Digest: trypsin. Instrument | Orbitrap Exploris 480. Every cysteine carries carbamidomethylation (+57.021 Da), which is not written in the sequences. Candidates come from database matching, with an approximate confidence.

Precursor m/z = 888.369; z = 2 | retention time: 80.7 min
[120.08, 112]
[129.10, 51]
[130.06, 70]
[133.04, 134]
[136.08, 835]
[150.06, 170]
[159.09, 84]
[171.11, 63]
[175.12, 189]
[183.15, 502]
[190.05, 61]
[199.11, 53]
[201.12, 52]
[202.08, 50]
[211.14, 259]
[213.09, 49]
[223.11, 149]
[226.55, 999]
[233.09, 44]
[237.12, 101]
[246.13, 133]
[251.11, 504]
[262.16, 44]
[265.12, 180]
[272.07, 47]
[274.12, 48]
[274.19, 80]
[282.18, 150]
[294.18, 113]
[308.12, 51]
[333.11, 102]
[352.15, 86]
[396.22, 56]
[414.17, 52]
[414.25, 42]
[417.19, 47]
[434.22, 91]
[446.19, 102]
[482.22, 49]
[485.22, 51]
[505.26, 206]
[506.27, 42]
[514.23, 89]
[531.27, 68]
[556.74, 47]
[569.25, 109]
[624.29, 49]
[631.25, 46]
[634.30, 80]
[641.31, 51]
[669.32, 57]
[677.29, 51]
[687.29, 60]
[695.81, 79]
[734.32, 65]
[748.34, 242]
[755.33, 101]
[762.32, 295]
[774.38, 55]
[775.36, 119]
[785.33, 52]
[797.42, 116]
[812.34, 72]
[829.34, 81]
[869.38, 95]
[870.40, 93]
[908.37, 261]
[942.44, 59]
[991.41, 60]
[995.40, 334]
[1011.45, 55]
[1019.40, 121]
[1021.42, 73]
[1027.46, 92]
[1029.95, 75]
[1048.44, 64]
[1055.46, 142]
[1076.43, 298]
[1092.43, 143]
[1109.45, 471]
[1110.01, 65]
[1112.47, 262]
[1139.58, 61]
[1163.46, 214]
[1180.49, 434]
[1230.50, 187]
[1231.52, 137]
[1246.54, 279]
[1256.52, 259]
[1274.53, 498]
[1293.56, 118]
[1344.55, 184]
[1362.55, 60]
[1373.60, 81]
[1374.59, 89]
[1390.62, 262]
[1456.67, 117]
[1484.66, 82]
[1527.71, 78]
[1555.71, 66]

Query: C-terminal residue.
Residue: methionine (M).

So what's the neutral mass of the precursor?
It is 1774.723 Da, since (m/z − 1.00728) × 2 gives that value.

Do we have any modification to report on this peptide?
The answer is no.

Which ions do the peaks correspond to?
y1+ (150.06) | y2+ (251.11) | y3+ (414.17) | y9+ (1021.42) | b4+ (482.22) | b5+ (569.25) | b6+ (755.33) | b7+ (812.34) | b8+ (869.38) | b9+ (1055.46) | b10+ (1112.47) | b10++ (556.74) | b12+ (1362.55) | y2-H2O+ (233.09) | b12-H2O+ (1344.55) | int GYS (308.12) | int SYT (352.15) | immonium Y (136.08) | immonium W (159.09)

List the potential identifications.
VMNHSWGGWGYSYTM 0.99